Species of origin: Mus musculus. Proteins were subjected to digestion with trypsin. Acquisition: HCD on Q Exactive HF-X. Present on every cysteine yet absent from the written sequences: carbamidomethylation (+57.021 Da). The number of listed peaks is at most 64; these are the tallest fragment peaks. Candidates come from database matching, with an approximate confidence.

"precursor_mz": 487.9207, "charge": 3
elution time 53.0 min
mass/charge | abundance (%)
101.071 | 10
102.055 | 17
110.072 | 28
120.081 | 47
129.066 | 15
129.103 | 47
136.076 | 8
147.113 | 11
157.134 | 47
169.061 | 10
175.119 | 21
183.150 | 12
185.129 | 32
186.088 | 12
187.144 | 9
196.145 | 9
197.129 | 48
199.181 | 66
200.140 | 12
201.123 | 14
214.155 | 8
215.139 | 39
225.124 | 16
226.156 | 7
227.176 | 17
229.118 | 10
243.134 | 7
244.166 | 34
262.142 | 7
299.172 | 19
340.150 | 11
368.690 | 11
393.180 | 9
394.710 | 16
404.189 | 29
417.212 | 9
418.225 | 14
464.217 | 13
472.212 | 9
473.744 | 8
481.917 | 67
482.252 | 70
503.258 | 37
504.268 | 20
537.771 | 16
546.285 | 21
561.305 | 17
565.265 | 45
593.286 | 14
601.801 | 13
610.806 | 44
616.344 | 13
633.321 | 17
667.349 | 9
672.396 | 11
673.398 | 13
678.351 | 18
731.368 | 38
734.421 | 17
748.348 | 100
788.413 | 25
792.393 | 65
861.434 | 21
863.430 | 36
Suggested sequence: QLEQQVEEFRR
Match probability: 99%
Modified residues: none | Molecular formula: C62H100N20O21 | Theoretical neutral mass: 1460.7372 Da | Error: +2.1 ppm | Observed mass: 1460.740 Da | Order taken from the database: E7-R10
Peak identities: 175.119 [y1] | 368.690 [y5^2] | 418.225 [y6^2] | 482.252 [y7^2] | 546.285 [y8^2] | 610.806 [y9^2] | 667.349 [y10^2] | 473.744 [y7-NH3^2] | 537.771 [y8-NH3^2] | 601.801 [y9-H2O^2] | 225.124 [b2-NH3] | 101.071 [a1] | 214.155 [a2] | 481.917 [parent-H2O^3] | 102.055 [immonium E] | 120.081 [immonium F]
Another precursor seems to contribute: LANITAMDK (2+, m/z 488.76): 147.113 [y1] | 185.129 [b2] | 262.142 [y2] | 299.172 [b3] | 393.180 [y3] | 464.217 [y4] | 565.265 [y5] | 678.351 [y6] | 792.393 [y7] | 863.430 [y8]